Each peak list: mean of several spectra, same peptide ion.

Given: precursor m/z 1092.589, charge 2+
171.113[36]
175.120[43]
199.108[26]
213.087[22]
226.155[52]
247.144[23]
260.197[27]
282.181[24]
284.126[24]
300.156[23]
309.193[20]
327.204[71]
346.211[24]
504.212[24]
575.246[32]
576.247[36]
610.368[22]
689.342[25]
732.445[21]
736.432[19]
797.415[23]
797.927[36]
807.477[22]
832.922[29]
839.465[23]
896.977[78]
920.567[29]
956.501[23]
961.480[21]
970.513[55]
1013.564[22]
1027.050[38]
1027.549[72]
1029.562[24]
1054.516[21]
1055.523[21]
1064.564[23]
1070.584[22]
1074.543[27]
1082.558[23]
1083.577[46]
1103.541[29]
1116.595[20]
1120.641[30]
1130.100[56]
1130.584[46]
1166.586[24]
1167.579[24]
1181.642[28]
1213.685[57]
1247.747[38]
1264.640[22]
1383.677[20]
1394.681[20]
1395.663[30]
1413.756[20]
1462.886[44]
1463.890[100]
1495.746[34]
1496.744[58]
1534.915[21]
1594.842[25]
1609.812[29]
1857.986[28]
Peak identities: 1463.890 = y(13) | 1083.577 = parent-H2O^2+ | 797.927 = b(15)^2+ iso1 | 832.922 = b(16)^2+ | 260.197 = y(2) | 1167.579 = b(11) | 797.415 = b(15)^2+ | 1013.564 = y(18)^2+ | 1264.640 = b(12)-H2O | 1534.915 = y(14) | 732.445 = y(13)^2+ | 1055.523 = b(10) iso1 | 1054.516 = b(10) | 1383.677 = b(13)
Candidates, best first:
  TGAQEYAPHVIN[Deamidated]TPLAFLIK (90%)
Mods: deamidation on N12
Calculated mass: 2183.1627 Da
Cleavages seen: 9 of 19

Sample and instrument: The material is from Escherichia coli. Fragmentation = HCD.